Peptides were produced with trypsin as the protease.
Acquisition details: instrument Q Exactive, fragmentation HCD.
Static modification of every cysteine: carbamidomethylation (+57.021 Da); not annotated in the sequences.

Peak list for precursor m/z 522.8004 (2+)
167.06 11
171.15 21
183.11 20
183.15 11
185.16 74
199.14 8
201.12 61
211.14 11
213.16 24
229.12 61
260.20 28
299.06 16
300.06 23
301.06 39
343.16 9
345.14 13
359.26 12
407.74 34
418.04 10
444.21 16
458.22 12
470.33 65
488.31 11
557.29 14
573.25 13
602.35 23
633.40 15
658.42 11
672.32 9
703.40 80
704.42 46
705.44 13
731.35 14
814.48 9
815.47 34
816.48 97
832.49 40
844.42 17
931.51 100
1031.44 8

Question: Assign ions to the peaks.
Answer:
mz,ion
185.16,internal VL-CO
201.12,a(2)
213.16,internal VL
229.12,b(2)
260.20,y(2)
343.16,internal NEV
345.14,internal TNE
359.26,y(3)
444.21,internal DITN
458.22,internal ITNE
488.31,y(4)
557.29,b(5)
602.35,y(5)
703.40,y(6)
816.48,y(7)
931.51,y(8)

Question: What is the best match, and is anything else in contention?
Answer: IDITNEVLK - near certain, 99%

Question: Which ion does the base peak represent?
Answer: It is y(8) at m/z 931.51: the last 8 residues (DITNEVLK), charge 1+.

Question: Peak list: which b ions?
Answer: b2 and b5.

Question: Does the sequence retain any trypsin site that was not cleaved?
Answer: No.